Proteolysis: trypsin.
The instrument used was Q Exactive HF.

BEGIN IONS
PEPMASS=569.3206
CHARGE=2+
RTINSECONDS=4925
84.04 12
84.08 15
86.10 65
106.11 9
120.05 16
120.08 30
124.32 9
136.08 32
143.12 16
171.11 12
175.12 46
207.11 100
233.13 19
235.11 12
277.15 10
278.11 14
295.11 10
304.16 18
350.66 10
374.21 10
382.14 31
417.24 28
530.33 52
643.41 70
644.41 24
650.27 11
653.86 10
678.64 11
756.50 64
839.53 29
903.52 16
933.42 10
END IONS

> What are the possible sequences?
SFM[Oxidation]LLILER (99%)

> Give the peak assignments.
84.04 [immonium E-H2O] | 86.10 [immonium L/I] | 120.08 [immonium F] | 175.12 [y1] | 207.11 [a2] | 235.11 [b2] | 295.11 [internal FM[Oxidation]] | 304.16 [y2] | 374.21 [internal M[Oxidation]LL] | 382.14 [b3] | 417.24 [y3] | 530.33 [y4] | 643.41 [y5] | 756.50 [y6] | 839.53 [y7-CH4SO] | 903.52 [y7]